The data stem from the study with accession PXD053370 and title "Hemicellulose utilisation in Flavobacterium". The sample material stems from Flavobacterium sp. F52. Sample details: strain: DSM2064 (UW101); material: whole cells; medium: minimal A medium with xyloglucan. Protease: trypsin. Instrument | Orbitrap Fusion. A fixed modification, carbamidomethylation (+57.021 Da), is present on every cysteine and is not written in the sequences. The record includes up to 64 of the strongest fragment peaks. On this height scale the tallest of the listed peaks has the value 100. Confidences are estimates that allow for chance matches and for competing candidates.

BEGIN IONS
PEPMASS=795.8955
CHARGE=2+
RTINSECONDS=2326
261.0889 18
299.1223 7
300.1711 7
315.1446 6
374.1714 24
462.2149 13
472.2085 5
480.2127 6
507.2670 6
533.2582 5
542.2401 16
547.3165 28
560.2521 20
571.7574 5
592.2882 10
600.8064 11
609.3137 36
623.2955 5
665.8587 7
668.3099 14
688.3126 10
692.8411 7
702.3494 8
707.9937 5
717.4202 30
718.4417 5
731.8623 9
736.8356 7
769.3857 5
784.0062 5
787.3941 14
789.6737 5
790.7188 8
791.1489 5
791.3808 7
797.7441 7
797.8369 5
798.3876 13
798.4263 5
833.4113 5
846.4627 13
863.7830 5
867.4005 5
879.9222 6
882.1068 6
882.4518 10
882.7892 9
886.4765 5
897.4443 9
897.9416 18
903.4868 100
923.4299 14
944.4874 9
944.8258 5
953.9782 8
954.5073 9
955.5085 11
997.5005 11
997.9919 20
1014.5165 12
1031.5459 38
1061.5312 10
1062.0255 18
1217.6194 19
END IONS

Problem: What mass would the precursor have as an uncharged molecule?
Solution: 1589.776 Da, found by subtracting 1.00728 from the m/z and multiplying the difference by 2.

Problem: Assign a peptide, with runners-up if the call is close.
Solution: EMIWQGEGIGTLTR - 99%

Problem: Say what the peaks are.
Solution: [(547.3165, "y5"), (717.4202, "y7 +GI"), (846.4627, "y8 +E"), (903.4868, "y9 +G"), (1031.5459, "y10 +Q"), (1217.6194, "y11 +W"), (609.3137, "y11^2+"), (665.8587, "y12^2+ +I"), (261.0889, "b2 +EM"), (374.1714, "b3 +I"), (560.2521, "b4 +W"), (688.3126, "b5 +Q"), (1014.5165, "y10-NH3"), (507.2670, "y10-H2O^2+"), (600.8064, "y11-NH3^2+"), (542.2401, "b4-H2O"), (787.3941, "precursor-NH3^2+"), (300.1711, "IW internal"), (315.1446, "WQ internal")]